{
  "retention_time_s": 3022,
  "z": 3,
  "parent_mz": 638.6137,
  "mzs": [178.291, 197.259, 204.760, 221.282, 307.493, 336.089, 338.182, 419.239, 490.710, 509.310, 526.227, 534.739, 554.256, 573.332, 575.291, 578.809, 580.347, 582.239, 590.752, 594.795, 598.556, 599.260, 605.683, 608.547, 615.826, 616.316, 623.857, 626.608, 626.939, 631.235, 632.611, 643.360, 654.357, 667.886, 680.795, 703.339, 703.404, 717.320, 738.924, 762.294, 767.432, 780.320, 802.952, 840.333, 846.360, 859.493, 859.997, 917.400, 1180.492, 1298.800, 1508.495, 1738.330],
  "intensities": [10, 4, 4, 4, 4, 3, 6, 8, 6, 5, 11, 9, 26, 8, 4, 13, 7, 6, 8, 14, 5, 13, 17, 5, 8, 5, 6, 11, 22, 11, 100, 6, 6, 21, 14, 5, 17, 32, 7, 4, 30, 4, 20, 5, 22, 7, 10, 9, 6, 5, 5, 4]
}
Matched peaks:
632.611 p-18^3
717.320 y_5
554.256 y_4
846.360 y_6
680.795 b_11^2
599.260 b_10^2
526.227 b_9-17^2
534.739 b_9^2
917.400 y_7
590.752 b_10-17^2
338.182 y_2
1180.492 b_10-17
490.710 b_8-17^2
780.320 b_13-17^2
Top candidate: QSYKNDFNAEYSEYR (strong, 90%)
Mods: none
Molecular formula: C84H116N22O30
Theoretical neutral mass: 1912.8228 Da
Error: -1.8 ppm
Matched intensity: 44%
Bond coverage: 5 of 14
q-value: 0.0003
Organism: Mus musculus

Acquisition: The sample under study is from Mus musculus. Conditions of this sample: strain: mouse embryonic stem cells; material: nuclear extract; treatment: DSSO cross-linking; extract: anti-ARID1A immunoprecipitation, high-pH reversed-phase fractionated. Digestion protease: trypsin. MS instrument: Orbitrap Fusion Lumos | fragmentation: CID.